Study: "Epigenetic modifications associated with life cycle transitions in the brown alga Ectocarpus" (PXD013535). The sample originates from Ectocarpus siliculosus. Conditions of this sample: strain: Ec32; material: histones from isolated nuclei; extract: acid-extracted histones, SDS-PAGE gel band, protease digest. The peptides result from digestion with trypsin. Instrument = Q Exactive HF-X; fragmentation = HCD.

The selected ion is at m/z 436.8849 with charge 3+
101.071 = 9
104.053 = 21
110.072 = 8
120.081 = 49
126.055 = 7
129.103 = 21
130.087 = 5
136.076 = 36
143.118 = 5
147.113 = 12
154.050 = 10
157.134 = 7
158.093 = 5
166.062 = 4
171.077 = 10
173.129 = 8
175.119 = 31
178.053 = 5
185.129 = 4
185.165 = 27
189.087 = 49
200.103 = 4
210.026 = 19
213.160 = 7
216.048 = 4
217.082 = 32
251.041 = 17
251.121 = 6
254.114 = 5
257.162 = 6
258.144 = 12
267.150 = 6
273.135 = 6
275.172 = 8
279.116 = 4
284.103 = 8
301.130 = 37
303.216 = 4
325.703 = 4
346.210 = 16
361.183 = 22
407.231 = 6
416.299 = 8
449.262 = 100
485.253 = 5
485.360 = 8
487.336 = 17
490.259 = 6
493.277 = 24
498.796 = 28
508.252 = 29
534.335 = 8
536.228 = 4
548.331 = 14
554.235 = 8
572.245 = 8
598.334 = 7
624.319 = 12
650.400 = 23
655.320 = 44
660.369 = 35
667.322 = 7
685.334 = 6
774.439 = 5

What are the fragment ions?
y1 +K: 147.113
y2 +Q: 275.172
y3 +A: 346.210
y4 +F: 493.277
y5 +M: 624.319
b2 +YH: 301.130
b5 +PSS: 572.245
b6 +I: 685.334
y1-18: 129.103
y1-17: 130.087
y2-18: 257.162
y2-17: 258.144
b5-18: 554.235
b6-18: 667.322
a2: 273.135
imm. Q: 101.071
imm. M: 104.053
imm. H: 110.072
imm. F: 120.081
imm. Y: 136.076

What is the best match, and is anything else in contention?
- YHPSSIMFAQK, very high, 99%

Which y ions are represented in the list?
y1, y2, y3, y4 and y5.

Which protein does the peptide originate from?
Uncharacterized protein (Esi_0099_0098, D8LUC9), residues 117 to 127.